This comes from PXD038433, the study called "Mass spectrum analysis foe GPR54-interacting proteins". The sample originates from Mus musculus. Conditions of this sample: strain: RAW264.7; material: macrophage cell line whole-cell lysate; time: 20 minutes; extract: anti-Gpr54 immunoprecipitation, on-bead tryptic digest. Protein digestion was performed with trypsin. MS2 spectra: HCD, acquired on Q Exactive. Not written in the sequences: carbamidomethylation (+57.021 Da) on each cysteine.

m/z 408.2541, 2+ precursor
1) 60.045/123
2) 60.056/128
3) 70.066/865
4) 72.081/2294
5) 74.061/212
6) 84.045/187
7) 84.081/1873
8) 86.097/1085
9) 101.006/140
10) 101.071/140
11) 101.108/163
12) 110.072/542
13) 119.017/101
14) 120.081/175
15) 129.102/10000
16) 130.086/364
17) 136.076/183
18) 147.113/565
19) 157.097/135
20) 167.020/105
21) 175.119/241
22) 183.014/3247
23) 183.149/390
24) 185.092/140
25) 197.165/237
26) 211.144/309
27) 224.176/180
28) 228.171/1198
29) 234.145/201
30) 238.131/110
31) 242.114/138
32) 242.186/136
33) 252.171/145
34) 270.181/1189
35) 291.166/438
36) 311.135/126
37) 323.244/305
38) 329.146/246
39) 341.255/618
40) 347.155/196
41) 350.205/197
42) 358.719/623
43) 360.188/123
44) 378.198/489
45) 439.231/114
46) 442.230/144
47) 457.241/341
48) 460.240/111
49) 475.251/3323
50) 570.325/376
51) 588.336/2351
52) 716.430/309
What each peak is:
  60.045 imm S
  70.066 imm P
  72.081 imm V
  84.081 imm K-17
  86.097 imm L/I
  101.108 imm K
  129.102 y1-18
  130.086 y1-17
  147.113 y1
  157.097 int. PS-28
  185.092 int. PS
  211.144 b2-17
  228.171 b2
  234.145 y2
  238.131 y5^2
  242.114 int. PSG
  242.186 int. KL
  291.166 y3
  323.244 b3-18
  329.146 int. PSGS
  341.255 b3
  350.205 y7-17^2
  358.719 y7^2
  360.188 y4-18
  378.198 y4
  457.241 y5-18
  475.251 y5
  570.325 y6-18
  588.336 y6
  716.430 y7
Sequence: VKLPSGSK (confidence 99%)
Elemental formula: C36H66N10O11 | Precursor error: +2.9 ppm | Backbone bonds with an ion: 7 of 7 | Order taken from the database: none